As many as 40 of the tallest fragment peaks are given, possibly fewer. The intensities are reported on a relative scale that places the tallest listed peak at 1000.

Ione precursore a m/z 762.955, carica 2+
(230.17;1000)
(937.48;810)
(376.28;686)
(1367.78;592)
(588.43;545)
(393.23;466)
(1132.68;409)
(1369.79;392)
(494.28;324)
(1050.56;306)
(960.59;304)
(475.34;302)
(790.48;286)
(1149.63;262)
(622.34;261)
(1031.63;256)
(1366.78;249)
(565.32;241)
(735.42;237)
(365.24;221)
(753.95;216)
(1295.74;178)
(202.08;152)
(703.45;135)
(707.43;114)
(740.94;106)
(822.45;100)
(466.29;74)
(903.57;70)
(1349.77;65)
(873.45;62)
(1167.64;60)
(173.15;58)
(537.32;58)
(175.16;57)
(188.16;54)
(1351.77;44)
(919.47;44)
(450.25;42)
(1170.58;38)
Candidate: [TMT6plex]-YTAGLSDIVK[TMT6plex] (confident, 99%)
Elemental formula: C64[13C]8H119N13[15N]2O20
Monoisotopic mass: 1523.8965 Da
Matched intensity: 78%
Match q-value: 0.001
Observed mass: 1523.895 Da
Stretches of unproven order: none
Fragment matches:
230.17 intact tag
365.24 a1
376.28 y1
393.23 b1
466.29 a2
475.34 y2
494.28 b2
537.32 a3
565.32 b3
588.43 y3
622.34 b4
703.45 y4
707.43 a5
735.42 b5
753.95 precursor-H2O++
790.48 y5
822.45 b6
903.57 y6
919.47 b7-H2O
937.48 b7
960.59 y7
1031.63 y8
1050.56 b8
1132.68 y9
1149.63 b9

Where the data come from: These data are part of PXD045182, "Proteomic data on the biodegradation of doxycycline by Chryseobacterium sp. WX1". The sample material stems from Chryseobacterium sp. P567. Experimental condition: strain: WX1; material: cells; time: 24 h; medium: doxycycline degradation medium. Protein cleavage by trypsin. Spectra from Orbitrap Exploris 480, fragmentation method HCD.